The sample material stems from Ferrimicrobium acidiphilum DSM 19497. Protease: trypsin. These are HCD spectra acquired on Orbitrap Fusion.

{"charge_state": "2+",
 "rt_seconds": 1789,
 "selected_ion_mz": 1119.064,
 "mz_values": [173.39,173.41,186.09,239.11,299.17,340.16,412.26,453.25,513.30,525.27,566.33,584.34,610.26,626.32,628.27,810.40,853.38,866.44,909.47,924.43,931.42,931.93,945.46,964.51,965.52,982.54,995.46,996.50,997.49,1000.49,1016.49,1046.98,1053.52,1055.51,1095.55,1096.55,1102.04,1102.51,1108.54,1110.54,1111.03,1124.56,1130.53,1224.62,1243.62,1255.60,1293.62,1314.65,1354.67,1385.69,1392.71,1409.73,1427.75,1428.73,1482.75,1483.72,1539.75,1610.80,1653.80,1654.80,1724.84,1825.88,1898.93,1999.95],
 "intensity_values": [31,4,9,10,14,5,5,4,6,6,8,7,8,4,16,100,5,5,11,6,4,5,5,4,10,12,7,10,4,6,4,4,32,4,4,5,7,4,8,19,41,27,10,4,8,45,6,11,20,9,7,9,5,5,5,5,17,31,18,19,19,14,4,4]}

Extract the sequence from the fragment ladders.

Precursor at m/z 1119.064 and 2+, hence neutral mass 2236.113 Da.

y series, C-terminal end first, starting from the mass of water plus a proton (19.018):
y? 525.27: +506.25 = residues left unassigned
y? 626.32: +101.05 = T
y? 810.40: +184.08 = a gap (could be P + S, in either order)
y? 909.47: +99.07 = V
y? 996.50: +87.03 = S
y? 1053.52: +57.02 = G
y? 1124.56: +71.04 = A
y? 1255.60: +131.04 = M
y? 1354.67: +99.07 = V
y? 1482.75: +128.08 = Q
y? 1539.75: +57.00 = G
y? 1653.80: +114.05 = N
y? 1724.84: +71.04 = A
y? 1825.88: +101.04 = T
From the last y ion up to MH+: 411.24 = residues left unassigned

b series, N-terminal end first, starting from the mass of a proton (1.007):
b2 186.09: +185.08 = a gap (could be A + N, or G + Q, in either order)
b3 299.17: +113.08 = L/I
b4 412.26: +113.09 = L/I
b5 513.30: +101.04 = T
b6 584.34: +71.04 = A
b? 982.54: +398.20 = residues left unassigned
b? 1427.75: +445.21 = residues left unassigned

That gives [185.08]LLTANGQVMAGSV[184.08]T[506.25]; these steps do not settle the rest. Each L may be isoleucine.

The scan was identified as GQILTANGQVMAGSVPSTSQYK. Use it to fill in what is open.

185.08 = GQ (calculated 185.080)
184.08 = PS (calculated 184.085)
506.25 = SQYK (calculated 506.249)
Calculated mass 2236.116 Da; observed 2236.113 Da.

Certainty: confident
Peak labels: 186.09 (b2); 299.17 (b3); 412.26 (b4); 513.30 (b5); 525.27 (y4); 566.33 (b6-18); 584.34 (b6); 626.32 (y5); 810.40 (y7); 866.44 (b9-17); 909.47 (y8); 964.51 (b10-18); 965.52 (b10-17); 982.54 (b10); 996.50 (y9); 1053.52 (y10); 1095.55 (b11-18); 1096.55 (b11-17); 1110.54 (precursor-17^2); 1124.56 (y11); 1224.62 (b13-17); 1255.60 (y12); 1354.67 (y13); 1409.73 (b15-18); 1427.75 (b15); 1482.75 (y14); 1539.75 (y15); 1653.80 (y16); 1654.80 (y16 isotope); 1724.84 (y17); 1825.88 (y18)